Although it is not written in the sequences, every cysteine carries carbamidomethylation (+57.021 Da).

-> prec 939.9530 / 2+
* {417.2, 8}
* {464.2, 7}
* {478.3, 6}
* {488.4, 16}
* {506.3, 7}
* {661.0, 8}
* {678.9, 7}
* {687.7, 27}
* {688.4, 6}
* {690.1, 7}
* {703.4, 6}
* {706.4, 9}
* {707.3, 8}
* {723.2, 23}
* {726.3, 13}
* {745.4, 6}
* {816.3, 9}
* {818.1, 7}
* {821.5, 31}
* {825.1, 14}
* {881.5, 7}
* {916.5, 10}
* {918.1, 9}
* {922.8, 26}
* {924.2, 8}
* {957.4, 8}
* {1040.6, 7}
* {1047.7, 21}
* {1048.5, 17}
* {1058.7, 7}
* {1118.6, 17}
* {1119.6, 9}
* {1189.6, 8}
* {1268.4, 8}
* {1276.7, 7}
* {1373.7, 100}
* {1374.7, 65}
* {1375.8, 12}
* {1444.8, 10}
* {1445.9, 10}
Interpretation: ETGFAPSAALLDELDDSK - 0.99
Mods: none
Formula: C81H127N19O32
Calculated mass: 1877.8895 Da
Mass error: +1.1 ppm
Share of listed intensity explained: 75%
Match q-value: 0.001
Protein: Leucine-binding protein domain-containing protein (ACA1_109120, L8GCL7)
Organism: Acanthamoeba castellanii
Precursor neutral mass: 1877.891 Da
Cleavage: one end was not made by the enzyme
What each peak is:
  417.2 b4-H2O
  464.2 y4
  478.3 a5
  488.4 b5-H2O
  506.3 b5
  687.7 y13++
  688.4 y6-H2O
  706.4 y6
  723.2 y14++
  821.5 y7
  825.1 y16++
  916.5 y8-H2O
  1040.6 b11-H2O
  1047.7 y9
  1048.5 y9 13C
  1058.7 b11
  1118.6 y10
  1119.6 y10 13C
  1189.6 y11
  1276.7 y12
  1373.7 y13
  1374.7 y13 13C
  1444.8 y14
  1445.9 y14 13C

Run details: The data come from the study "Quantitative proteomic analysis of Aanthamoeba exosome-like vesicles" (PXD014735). In terms of species, the sample is from Acanthamoeba castellanii. Peptides were generated by digestion with trypsin. Peptides were fragmented with CID and the spectra were recorded on LTQ Orbitrap. The fragment scans are low resolution (about ±0.5 m/z).